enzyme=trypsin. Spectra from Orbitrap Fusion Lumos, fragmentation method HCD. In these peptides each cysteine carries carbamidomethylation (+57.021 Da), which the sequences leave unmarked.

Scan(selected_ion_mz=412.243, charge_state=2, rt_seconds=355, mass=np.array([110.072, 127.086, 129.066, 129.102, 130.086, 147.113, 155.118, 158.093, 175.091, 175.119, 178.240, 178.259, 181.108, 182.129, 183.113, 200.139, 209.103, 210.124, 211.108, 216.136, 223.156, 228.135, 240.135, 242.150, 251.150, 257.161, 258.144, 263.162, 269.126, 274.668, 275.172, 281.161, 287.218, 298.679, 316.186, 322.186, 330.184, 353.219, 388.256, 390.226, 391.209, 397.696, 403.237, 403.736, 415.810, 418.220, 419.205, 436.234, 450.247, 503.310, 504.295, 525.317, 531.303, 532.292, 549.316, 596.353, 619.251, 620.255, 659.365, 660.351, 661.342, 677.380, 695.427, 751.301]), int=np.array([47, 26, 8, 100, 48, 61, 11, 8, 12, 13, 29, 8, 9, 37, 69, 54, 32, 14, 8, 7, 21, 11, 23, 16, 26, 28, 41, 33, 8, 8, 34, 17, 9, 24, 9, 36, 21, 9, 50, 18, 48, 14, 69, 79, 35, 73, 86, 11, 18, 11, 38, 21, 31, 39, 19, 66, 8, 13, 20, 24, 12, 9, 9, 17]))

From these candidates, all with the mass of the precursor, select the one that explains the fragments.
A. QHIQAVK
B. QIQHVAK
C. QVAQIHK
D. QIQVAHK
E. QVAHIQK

QVAHIQK (E). Matched b and y ion counts: 3 for A, 4 for B, 8 for C, 4 for D and 12 for E.

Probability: 0.99
Fragment annotation: 147.113 y(1) +K, 275.172 y(2) +Q, 388.256 y(3) +I, 525.317 y(4) +H, 263.162 y(4)^2, 596.353 y(5) +A, 298.679 y(5)^2, 695.427 y(6) +V, 228.135 b(2) +QV, 436.234 b(4) +AH, 549.316 b(5) +I, 677.380 b(6) +Q, 129.102 y(1)-H2O, 130.086 y(1)-NH3, 257.161 y(2)-H2O, 258.144 y(2)-NH3, 210.124 b(2)-H2O, 211.108 b(2)-NH3, 281.161 b(3)-H2O, 418.220 b(4)-H2O, 419.205 b(4)-NH3, 531.303 b(5)-H2O, 532.292 b(5)-NH3, 659.365 b(6)-H2O, 660.351 b(6)-NH3, 330.184 b(6)-H2O^2, 200.139 a(2), 403.237 p-H2O^2, 403.736 p-NH3^2, 181.108 int AH-CO, 209.103 int AH, 223.156 int HI-CO, 242.150 int IQ, 251.150 int HI, 322.186 int AHI, 450.247 int AHIQ, 110.072 imm H